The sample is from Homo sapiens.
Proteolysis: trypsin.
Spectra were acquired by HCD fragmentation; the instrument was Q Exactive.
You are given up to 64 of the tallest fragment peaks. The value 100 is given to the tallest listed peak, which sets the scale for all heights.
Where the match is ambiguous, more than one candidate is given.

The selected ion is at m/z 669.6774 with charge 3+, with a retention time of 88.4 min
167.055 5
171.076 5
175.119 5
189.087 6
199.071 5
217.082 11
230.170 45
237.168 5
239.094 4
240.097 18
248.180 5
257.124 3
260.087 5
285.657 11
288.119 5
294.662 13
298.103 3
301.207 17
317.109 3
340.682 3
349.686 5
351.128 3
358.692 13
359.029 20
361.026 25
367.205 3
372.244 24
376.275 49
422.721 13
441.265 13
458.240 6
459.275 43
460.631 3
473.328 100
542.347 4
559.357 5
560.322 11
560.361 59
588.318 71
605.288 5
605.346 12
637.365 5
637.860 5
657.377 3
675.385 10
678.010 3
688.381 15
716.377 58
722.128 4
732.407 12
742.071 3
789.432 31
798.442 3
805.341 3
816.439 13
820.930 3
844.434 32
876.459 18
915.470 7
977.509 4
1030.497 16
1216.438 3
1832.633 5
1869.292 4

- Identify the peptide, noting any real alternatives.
  (tmt)-AASEQQADTSGGDSPK(tmt) - fairly confident

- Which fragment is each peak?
  171.08 is int(TS-H2O), 189.09 is int(TS), 199.07 is int(SE-H2O), 217.08 is int(SE), 230.17 is tag ion, 237.17 is y2²⁺, 257.12 is int(QQ), 260.09 is int(GDS), 288.12 is int(ASE), 301.21 is b1, 317.11 is int(SGGD), 372.24 is b2, 376.28 is y1, 441.27 is b3-H2O, 459.28 is b3, 473.33 is y2, 542.35 is y3-H2O, 560.32 is a4, 560.36 is y3, 588.32 is b4, 657.38 is y4-H2O, 675.39 is y4, 688.38 is a5, 716.38 is b5, 732.41 is y5, 789.43 is y6, 816.44 is a6, 844.43 is b6, 876.46 is y7, 915.47 is b7, 977.51 is y8, 1030.50 is b8

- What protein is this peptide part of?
  Forkhead box protein K1 (FOXK1, P85037), residues 286 to 301.